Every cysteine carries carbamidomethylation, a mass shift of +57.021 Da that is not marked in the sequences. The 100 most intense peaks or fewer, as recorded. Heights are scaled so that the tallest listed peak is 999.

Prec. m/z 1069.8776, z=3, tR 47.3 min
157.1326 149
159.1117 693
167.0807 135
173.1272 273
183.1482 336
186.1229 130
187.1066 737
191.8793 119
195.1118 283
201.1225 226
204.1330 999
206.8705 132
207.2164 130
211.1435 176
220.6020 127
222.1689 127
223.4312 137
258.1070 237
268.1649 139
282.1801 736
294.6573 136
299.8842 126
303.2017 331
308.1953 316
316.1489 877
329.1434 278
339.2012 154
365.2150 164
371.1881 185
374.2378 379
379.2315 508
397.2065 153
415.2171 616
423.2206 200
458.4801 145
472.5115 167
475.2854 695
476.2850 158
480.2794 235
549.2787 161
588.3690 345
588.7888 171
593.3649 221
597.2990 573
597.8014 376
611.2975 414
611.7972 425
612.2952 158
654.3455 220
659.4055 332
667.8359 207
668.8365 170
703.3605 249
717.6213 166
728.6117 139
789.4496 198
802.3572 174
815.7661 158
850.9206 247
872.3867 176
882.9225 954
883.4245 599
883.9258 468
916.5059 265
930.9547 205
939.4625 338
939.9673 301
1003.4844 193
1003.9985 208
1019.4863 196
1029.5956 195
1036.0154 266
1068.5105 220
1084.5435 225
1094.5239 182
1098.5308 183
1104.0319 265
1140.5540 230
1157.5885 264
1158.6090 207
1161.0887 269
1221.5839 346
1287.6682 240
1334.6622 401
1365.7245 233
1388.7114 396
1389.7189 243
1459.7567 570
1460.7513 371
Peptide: VSLDPPLATITM[+15.9949]ENHIATEELQEALTAVGK
Estimated confidence: 0.90
Close rivals: nothing close
Precursor mass error: -8.4 ppm
Bonds covered: 14 of 29
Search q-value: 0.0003
Source protein: Heavy metal translocating P-type ATPase (Fjoh_3074, A5FFC0)
Residues the ladder does not order: V1-S2, L3-D4, P5-T9, I10-I16, Q22-E23, G29-K30
Fragment ions: 159.11 is a2, 186.12 is y2-H2O, 187.11 is b2, 204.13 is y2, 282.18 is b3-H2O, 303.20 is y3, 308.20 is int(PPL), 316.15 is int(SLD), 329.14 is int(QEA), 371.19 is int(ELQ), 374.24 is y4, 379.23 is int(PPLA), 397.21 is b4-H2O, 415.22 is b4, 423.22 is int(LDPP), 475.29 is y5, 476.29 is y5 isotope, 480.28 is int(PPLAT), 588.37 is y6, 593.36 is int(PPLATI), 659.41 is y7, 916.51 is y9, 1029.60 is y10, 1157.59 is y21^2, 1287.67 is y12, 1388.71 is y13, 1389.72 is y13 isotope, 1459.76 is y14, 1460.75 is y14 isotope

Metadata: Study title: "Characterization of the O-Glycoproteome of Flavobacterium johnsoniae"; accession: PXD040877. Sample: Flavobacterium johnsoniae UW101. Experimental condition: strain: UW101; material: soluble fraction; extract: SDS-PAGE gel bands, trypsin digest. Proteins were cut into peptides with trypsin. MS instrument: Orbitrap Fusion Lumos.